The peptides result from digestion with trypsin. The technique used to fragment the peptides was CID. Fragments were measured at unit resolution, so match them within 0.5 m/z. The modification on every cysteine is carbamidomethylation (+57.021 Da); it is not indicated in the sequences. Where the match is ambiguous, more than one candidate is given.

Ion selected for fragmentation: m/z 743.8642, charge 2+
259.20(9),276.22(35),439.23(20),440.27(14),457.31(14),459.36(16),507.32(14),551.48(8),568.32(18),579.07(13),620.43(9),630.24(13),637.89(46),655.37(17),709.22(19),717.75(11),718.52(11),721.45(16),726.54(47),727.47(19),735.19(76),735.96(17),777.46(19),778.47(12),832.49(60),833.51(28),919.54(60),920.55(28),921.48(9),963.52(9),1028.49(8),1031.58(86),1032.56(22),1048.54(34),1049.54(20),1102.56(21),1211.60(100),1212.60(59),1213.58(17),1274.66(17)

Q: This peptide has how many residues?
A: Peptide length = 13 residues.

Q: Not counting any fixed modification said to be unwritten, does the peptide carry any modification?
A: No, nothing to report.

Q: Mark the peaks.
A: 459.36 y5+, 832.49 y8+ +PYI, 919.54 y9+ +S, 1048.54 y10+ +E, 1211.60 y11+ +Y, 276.22 b2+ +FQ, 439.23 b3+ +Y, 568.32 b4+ +E, 655.37 b5+ +S, 1028.49 b8+ +PYI, 1031.58 y10-NH3+, 259.20 b2-NH3+, 735.19 p-H2O++, 833.51 y8+ M+1, 920.55 y9+ M+1, 1032.56 y10-NH3+ M+1, 1049.54 y10+ M+1, 1212.60 y11+ M+1

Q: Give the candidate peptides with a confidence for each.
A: FQYESPYISAGPK
Certainty: 99%
Other candidates: nothing close

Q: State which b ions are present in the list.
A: b2, b3, b4, b5 and b8.

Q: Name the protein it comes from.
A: Metalloendopeptidase (A0A8W8NQB1), residues 647 to 659.